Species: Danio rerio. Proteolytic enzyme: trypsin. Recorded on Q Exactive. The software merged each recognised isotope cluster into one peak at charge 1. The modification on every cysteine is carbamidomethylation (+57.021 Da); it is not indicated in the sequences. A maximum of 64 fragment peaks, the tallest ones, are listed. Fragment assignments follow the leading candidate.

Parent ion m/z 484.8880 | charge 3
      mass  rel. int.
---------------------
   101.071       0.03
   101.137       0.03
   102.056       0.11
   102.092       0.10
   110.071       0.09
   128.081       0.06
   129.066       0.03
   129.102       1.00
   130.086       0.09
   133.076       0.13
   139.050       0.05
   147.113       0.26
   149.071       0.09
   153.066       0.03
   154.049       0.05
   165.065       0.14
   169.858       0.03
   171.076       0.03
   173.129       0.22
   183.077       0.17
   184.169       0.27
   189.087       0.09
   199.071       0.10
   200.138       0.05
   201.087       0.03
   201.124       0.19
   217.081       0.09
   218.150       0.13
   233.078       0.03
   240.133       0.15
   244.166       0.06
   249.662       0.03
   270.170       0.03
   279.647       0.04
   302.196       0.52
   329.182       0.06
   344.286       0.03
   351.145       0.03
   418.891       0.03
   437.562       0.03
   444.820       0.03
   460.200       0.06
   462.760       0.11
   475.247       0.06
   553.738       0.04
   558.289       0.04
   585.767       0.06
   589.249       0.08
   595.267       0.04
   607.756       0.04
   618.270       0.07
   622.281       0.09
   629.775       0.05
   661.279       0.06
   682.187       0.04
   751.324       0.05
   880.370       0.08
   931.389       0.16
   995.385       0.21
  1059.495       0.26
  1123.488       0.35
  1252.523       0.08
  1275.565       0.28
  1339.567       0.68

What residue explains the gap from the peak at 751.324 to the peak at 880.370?
The interval measures 129.046 and matches glutamate (E), residue mass 129.043.

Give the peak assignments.
- 101.071: imm Q
- 102.056: imm E
- 129.102: y1-H2O
- 130.086: y1-NH3
- 147.113: y1
- 173.129: a2
- 200.138: y2-H2O
- 201.124: b2
- 218.150: y2
- 329.182: y3-NH3
- 460.200: int(SEKD)
- 475.247: y4
- 553.738: y9-NH3^2+
- 558.289: y5-CH4SO
- 618.270: b10^2+
- 622.281: y5
- 661.279: y11-H2O^2+
- 751.324: y6
- 880.370: y7
- 995.385: y8
- 1059.495: y9-CH4SO
- 1123.488: y9
- 1252.523: y10
- 1275.565: y11-CH4SO
- 1339.567: y11

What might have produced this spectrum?
LSEKDEEM[+15.9949]EQAK (99%)

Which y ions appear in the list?
y1, y2, y4, y5, y6, y7, y8, y9, y10 and y11.

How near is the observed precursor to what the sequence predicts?
A theoretical m/z of 484.8889 puts the error at -1.9 ppm.

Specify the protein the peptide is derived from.
Myosin-7 (LOC100329748, A0AC58ISS6), residues 1580 to 1591 (not unique: other genes encoding it, 5).